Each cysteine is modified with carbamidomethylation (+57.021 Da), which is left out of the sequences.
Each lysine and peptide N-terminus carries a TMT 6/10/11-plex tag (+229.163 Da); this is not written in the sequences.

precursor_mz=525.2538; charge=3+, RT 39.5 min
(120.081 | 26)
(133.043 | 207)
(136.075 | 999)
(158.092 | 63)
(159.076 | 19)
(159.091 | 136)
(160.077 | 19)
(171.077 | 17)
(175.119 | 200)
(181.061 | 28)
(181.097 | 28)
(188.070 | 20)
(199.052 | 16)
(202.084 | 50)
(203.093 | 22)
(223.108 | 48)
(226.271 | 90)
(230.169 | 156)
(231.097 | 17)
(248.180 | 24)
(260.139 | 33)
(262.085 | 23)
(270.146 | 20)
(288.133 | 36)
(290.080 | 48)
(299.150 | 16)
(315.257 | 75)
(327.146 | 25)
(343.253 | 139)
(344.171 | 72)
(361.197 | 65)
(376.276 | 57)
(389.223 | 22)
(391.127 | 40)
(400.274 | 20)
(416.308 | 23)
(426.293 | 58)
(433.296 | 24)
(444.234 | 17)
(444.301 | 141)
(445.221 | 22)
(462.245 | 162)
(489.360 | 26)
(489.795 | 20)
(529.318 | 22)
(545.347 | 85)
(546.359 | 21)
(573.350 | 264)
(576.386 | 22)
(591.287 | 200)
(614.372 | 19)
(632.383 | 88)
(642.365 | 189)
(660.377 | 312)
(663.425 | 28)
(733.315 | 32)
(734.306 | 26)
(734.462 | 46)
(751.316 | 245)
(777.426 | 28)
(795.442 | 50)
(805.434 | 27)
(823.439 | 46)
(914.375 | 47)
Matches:
- LTESYCETWR [0.99]
PTMs: only the fixed ones
Calculated mass: 1572.7445 Da
Share of listed intensity explained: 78%
Bonds covered: 8 of 9
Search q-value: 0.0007
Protein's organism: Homo sapiens
Fragment assignments: 133.043 is imm(C(cam)); 136.075 is imm(Y); 158.092 is y1-NH3+; 159.091 is imm(W); 175.119 is y1+; 230.169 is cleaved tag; 231.097 is TE internal; 260.139 is TW-CO internal; 262.085 is CE-CO internal; 288.133 is TW internal; 290.080 is CE internal; 315.257 is a1+; 343.253 is b1+; 344.171 is y2-NH3+; 361.197 is y2+; 391.127 is CET internal; 416.308 is a2+; 426.293 is b2-H2O+; 444.234 is y3-H2O+; 444.301 is b2+; 445.221 is y3-NH3+; 462.245 is y3+; 545.347 is a3+; 591.287 is y4+; 632.383 is a4+; 642.365 is b4-H2O+; 660.377 is b4+; 751.316 is y5+; 795.442 is a5+; 805.434 is b5-H2O+; 823.439 is b5+; 914.375 is y6+

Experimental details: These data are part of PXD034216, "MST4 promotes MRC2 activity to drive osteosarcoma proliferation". The sample is from Homo sapiens. The sample: strain: SaOS-2; material: osteosarcoma cells; tmt mix: MST4 overexpression and empty vector control, three replicates each. Protein cleavage by trypsin. Peptides were fragmented with HCD and the spectra were recorded on Orbitrap Fusion.